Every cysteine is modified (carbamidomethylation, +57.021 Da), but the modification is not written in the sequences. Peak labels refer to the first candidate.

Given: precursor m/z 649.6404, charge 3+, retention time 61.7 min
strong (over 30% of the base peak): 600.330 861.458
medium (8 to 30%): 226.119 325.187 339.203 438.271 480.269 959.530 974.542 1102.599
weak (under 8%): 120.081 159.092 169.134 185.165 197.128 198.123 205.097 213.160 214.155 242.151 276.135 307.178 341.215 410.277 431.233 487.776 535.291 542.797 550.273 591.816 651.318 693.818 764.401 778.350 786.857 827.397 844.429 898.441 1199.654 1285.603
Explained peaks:
898.441	y7
693.818	y12(2+)
786.857	y13(2+) +W
205.097	b2 +FG
276.135	b3 +A
778.350	y13-NH3(2+)
120.081	immonium F
159.092	immonium W
Best match: FGAVWTGDNTAEWDHLK (90%)
Mods: none
Formula: C89H123N23O27
Precursor mass error: +1.8 ppm
Matched intensity: 7%
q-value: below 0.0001
Taxon: Mus musculus
Probably mixed in: VPQLPITNFNR/2 at m/z 649.86, with b2 197.128, b3 325.187, b4 438.271, y4 550.273, y5 651.318, y6 764.401, y7 861.458, y8 974.542, y9 1102.599, y10 1199.654

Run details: Organism of origin: Mus musculus. Recorded for this sample: material: primary myoblasts; genotype: floxed control (Tnf flox); time: 2 days differentiation; extract: nuclear protein fraction. Digestion enzyme: trypsin. Mass spectrometer: Orbitrap Exploris 480. Fragmentation method: HCD.